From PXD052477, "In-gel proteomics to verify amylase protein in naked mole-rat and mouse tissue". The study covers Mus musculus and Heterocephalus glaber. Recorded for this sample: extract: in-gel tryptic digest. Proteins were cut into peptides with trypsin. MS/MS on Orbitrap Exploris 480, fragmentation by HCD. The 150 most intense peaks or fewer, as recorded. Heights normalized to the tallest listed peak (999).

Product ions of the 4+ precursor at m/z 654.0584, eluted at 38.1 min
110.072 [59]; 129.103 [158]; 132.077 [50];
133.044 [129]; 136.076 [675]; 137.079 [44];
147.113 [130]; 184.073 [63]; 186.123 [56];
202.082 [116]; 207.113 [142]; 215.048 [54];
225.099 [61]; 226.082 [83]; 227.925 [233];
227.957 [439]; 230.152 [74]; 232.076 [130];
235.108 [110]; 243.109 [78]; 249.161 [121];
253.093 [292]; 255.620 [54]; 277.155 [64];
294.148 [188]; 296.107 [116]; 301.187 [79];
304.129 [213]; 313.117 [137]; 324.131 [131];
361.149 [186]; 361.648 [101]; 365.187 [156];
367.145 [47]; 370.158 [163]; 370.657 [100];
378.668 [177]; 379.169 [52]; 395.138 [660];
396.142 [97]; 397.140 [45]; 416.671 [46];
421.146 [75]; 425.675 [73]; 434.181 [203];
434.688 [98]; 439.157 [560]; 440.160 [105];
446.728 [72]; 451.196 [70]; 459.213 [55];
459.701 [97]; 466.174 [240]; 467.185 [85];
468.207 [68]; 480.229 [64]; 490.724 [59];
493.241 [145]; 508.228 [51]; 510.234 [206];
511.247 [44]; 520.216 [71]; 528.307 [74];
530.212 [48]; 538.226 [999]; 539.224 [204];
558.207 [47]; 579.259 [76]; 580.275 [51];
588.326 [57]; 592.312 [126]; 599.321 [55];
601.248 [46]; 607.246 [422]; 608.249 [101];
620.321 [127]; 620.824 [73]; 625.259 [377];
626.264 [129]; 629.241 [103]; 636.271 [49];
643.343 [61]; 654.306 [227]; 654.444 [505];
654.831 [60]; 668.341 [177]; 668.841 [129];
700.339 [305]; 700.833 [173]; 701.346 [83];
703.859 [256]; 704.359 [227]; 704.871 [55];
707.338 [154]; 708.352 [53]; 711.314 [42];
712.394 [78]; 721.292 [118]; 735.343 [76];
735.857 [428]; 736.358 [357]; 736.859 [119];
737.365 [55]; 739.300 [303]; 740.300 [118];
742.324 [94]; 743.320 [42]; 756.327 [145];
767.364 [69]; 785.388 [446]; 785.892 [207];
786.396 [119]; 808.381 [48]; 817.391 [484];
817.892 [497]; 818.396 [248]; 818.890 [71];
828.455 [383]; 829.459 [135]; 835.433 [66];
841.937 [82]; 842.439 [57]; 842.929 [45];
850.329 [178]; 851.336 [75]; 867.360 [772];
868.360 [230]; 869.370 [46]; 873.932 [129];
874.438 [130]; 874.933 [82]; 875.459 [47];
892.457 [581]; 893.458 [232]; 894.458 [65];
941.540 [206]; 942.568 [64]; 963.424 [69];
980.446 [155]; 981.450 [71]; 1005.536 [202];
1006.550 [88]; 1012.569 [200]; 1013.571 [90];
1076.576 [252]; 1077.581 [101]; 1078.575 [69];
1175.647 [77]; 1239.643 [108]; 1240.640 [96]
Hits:
  DHADVSNQLYAC[+57.0215]YAIGKDVQAM[+15.9949]K	almost certain
Formula: C111H173N31O38S2
Monoisotopic mass: 2612.1999 Da
Precursor mass error: +1.7 ppm
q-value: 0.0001
Order taken from the database: D1-H2
Interpreted peaks:
538.23  b5
867.36  b8
136.08  Y immonium
395.14  int YAC[+57.0215]
892.46  y8
439.16  b4
817.89  y14++ M+1
817.39  y14++
785.39  y14-CH4SO++
735.86  y13++
607.25  b6-H2O
828.46  y8-CH4SO
625.26  b6
736.36  y13++ M+1
700.34  y12++
739.30  b7
253.09  b2
703.86  y13-CH4SO++
1076.58  y10
818.40  y14++ M+2
466.17  int AC[+57.0215]YA
893.46  y8 M+1
868.36  b8 M+1
704.36  y13-CH4SO++ M+1
304.13  b6-H2O++
785.89  y14-CH4SO++ M+1
510.23  a5
941.54  y9-CH4SO
539.22  b5 M+1
434.18  b8++
1005.54  y9
294.15  y2
361.15  b7-H2O++
850.33  b8-NH3
668.34  y12-CH4SO++
370.16  b7++
129.10  y1-H2O
365.19  y3
980.45  b9
707.34  y6
493.24  y4
207.11  int YA-CO
829.46  y8-CH4SO M+1
324.13  b3
874.44  y15++ M+1
147.11  y1
232.08  int AC[+57.0215]
133.04  C(cam) immonium
873.93  y15++
626.26  b6 M+1
668.84  y12-CH4SO++ M+1
620.32  y11++
592.31  y5
249.16  int LY-CO
736.86  y13++ M+2
786.40  y14-CH4SO++ M+2
740.30  b7 M+1
721.29  b7-H2O
202.08  int SN
235.11  int YA
1239.64  y11
440.16  b4 M+1
361.65  b7-H2O++ M+1
608.25  b6-H2O M+1
1077.58  y10 M+1
370.66  b7++ M+1
434.69  b8++ M+1
396.14  int YAC[+57.0215] M+1
1240.64  y11 M+1
874.93  y15++ M+2
841.94  y15-CH4SO++
301.19  y3-CH4SO
243.11  int NQ
1175.65  y11-CH4SO
421.15  b4-H2O
851.34  b8-NH3 M+1
230.15  y2-CH4SO
425.68  b8-NH3++
620.82  y11++ M+1
446.73  y8++
981.45  b9 M+1
520.22  b5-H2O
1078.58  y10 M+2
963.42  b9-NH3
835.43  y7
894.46  y8 M+2
277.16  int LY
184.07  int SN-H2O
225.10  a2
643.34  y6-CH4SO
110.07  H immonium
490.72  b9++
842.44  y15-CH4SO++ M+1
588.33  y11-CH4SO++
186.12  int GK
737.37  y13++ M+3
808.38  y14-H2O++
869.37  b8 M+2
137.08  Y immonium M+1